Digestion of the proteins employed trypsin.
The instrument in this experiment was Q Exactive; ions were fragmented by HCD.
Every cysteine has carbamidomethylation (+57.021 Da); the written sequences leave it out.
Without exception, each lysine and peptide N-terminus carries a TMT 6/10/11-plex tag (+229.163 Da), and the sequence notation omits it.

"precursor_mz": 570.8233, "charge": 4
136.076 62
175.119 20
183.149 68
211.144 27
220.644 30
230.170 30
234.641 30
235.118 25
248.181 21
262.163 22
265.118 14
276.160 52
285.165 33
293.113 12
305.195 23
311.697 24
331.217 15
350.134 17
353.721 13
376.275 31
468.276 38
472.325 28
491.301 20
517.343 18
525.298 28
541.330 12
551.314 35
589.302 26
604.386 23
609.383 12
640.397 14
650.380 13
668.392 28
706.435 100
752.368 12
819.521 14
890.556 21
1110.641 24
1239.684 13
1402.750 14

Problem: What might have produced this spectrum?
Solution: THTVPIYEGYALPHAILR
Posterior probability: 99%

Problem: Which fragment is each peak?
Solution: 136.076 (imm Y) | 175.119 (y1) | 183.149 (internal-PI-CO) | 211.144 (internal-PI) | 230.170 (tag ion) | 234.641 (b2++) | 235.118 (internal-PH) | 265.118 (internal-YE-CO) | 276.160 (b3-H2O++) | 285.165 (b3++) | 293.113 (internal-YE) | 305.195 (y5++) | 331.217 (b1) | 350.134 (internal-YEG) | 353.721 (y6++) | 468.276 (b2) | 472.325 (y4) | 541.330 (a3) | 551.314 (b3-H2O) | 609.383 (y5) | 640.397 (a4) | 650.380 (b4-H2O) | 668.392 (b4) | 706.435 (y6) | 819.521 (y7) | 890.556 (y8) | 1110.641 (y10) | 1239.684 (y11) | 1402.750 (y12)